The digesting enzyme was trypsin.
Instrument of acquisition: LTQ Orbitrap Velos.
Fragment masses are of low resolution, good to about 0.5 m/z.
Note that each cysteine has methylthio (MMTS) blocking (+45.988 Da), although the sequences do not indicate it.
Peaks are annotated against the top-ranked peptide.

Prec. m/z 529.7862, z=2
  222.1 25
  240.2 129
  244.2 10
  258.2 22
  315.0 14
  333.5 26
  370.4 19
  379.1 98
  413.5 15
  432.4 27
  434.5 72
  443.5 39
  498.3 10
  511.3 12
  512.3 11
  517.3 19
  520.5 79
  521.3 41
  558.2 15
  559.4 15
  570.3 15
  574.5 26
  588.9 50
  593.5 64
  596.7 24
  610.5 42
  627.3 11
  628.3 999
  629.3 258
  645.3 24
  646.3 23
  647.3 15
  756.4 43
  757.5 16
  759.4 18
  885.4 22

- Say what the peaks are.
  y4 = 432.4, y6 +PV = 628.3, y7 +K = 756.4, y7 2+ = 379.1, y8 +E = 885.4, y8 2+ = 443.5, y6 iso1 = 629.3, y7 iso1 = 757.5

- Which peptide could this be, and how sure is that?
  - (+42.01)-MEKPVVSAR (0.99)

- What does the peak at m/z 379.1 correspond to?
  m/z 379.1 is y7 2+: the last 7 residues (KPVVSAR), charge 2+.